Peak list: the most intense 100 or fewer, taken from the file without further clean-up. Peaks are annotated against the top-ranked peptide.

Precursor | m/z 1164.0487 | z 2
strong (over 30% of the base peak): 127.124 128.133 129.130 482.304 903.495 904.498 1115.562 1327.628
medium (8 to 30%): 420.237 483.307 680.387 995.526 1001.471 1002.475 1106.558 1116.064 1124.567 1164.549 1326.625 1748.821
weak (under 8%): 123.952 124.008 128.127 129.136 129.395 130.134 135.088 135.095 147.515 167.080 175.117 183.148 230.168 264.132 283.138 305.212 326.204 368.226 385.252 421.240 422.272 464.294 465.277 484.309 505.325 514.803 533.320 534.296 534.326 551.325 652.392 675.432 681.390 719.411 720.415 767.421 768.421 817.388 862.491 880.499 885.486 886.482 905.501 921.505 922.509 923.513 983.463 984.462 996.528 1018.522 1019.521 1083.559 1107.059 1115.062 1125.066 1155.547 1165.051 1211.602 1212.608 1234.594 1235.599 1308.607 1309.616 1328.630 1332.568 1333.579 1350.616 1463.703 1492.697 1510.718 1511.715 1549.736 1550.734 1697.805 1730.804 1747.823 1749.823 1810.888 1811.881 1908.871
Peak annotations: {"175.12": "y1", "385.25": "y3", "482.30": "y4", "817.39": "y7", "1001.47": "y9", "1332.57": "y12", "420.24": "b1", "533.32": "b2", "680.39": "b3", "767.42": "b4", "880.50": "b5", "995.53": "b6", "1211.60": "b8", "1326.63": "b9", "1510.72": "b11", "368.23": "y3-NH3", "464.29": "y4-H2O", "465.28": "y4-NH3", "551.33": "y5-H3PO4", "719.41": "y7-H3PO4", "903.50": "y9-H3PO4", "983.46": "y9-H2O", "1018.52": "y10-H3PO4", "1234.59": "y12-H3PO4", "1549.74": "y15-H3PO4", "862.49": "b5-H2O", "1308.61": "b9-H2O", "1492.70": "b11-H2O", "1747.82": "b14-H3PO4", "505.33": "a2", "652.39": "a3", "1115.06": "prec-H3PO4^2", "305.21": "tag ion", "127.12": "reporter", "128.13": "reporter", "128.13": "reporter", "129.13": "reporter", "129.14": "reporter", "130.13": "reporter", "421.24": "b1 isotope", "483.31": "y4 isotope", "484.31": "y4 2nd isotope", "534.33": "b2 isotope", "681.39": "b3 isotope", "720.42": "y7-H3PO4 isotope", "768.42": "b4 isotope", "904.50": "y9-H3PO4 isotope", "905.50": "y9-H3PO4 2nd isotope", "984.46": "y9-H2O isotope", "996.53": "b6 isotope", "1002.48": "y9 isotope", "1019.52": "y10-H3PO4 isotope", "1212.61": "b8 isotope", "1235.60": "y12-H3PO4 isotope", "1309.62": "b9-H2O isotope", "1327.63": "b9 isotope", "1328.63": "b9 2nd isotope", "1333.58": "y12 isotope", "1511.72": "b11 isotope"}
Sequences that fit:
1) (+304.21)-DLFSLDSEDPSPAS(+79.97)PPLR [confident, 99%]
Modified residues: a TMTpro tag on the N-terminus and phosphorylation on S14; Formula: C93[13C]7H157N22[15N]2O37P; Precursor mass error: -9.7 ppm; Bond coverage: 12 of 17; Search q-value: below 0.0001; Source protein: PAXIP1-associated glutamate-rich protein 1 (PAGR1, Q9BTK6); Taxon: Homo sapiens; Observed mass: 2326.083 Da; Order not fixed by the main ion series: S7-E8, P10-S11, P12-S14, P16-L17

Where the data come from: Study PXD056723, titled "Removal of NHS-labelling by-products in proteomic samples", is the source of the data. The study covers Homo sapiens and Bos taurus. Cleavage enzyme: trypsin. MS2 spectra: HCD, acquired on Orbitrap Ascend.